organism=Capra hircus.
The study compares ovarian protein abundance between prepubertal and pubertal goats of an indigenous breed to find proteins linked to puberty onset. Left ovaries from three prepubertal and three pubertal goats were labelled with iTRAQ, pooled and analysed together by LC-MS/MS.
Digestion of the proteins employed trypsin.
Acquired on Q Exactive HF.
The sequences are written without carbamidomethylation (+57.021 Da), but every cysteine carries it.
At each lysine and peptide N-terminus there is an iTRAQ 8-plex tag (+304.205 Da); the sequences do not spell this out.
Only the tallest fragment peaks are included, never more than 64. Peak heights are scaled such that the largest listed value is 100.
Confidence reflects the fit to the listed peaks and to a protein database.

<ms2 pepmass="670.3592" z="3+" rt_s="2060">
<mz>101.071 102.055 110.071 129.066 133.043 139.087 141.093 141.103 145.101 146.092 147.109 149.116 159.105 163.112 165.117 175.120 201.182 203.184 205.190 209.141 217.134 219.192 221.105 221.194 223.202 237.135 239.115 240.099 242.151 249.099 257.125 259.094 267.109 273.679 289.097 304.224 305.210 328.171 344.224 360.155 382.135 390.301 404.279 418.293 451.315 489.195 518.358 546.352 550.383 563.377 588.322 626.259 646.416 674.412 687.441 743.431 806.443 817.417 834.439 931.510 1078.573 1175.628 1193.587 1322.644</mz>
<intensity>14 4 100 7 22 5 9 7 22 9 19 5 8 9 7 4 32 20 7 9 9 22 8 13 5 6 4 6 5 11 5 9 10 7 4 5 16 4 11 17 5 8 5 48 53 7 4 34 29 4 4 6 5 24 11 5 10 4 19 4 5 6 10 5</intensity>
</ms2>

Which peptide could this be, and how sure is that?
LQQCPFDEHVK
Confidence: 99%
Close rivals: none

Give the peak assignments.
451.315	y1
550.383	y2
687.441	y3
344.224	y3 2+
1175.628	y7
588.322	y7 2+
418.293	b1
546.352	b2
674.412	b3
834.439	b4
1193.587	b7
817.417	b4-NH3
390.301	a1
518.358	a2
646.416	a3
806.443	a4
209.141	int(HV-CO)
237.135	int(HV)
239.115	int(EH-CO)
249.099	int(EH-H2O)
257.125	int(QQ)
267.109	int(EH)
289.097	int(QC)
360.155	int(PFD)
382.135	int(DEH)
489.195	int(PFDE)
101.071	imm Q
102.055	imm E
110.071	imm H
133.043	imm C(cam)
305.210	tag ion

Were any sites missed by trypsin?
No missed cleavages.

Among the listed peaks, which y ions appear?
y1, y2, y3 and y7.

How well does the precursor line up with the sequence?
Expected m/z 670.3627; deviation -5.2 ppm.

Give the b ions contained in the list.
b1, b2, b3, b4 and b7.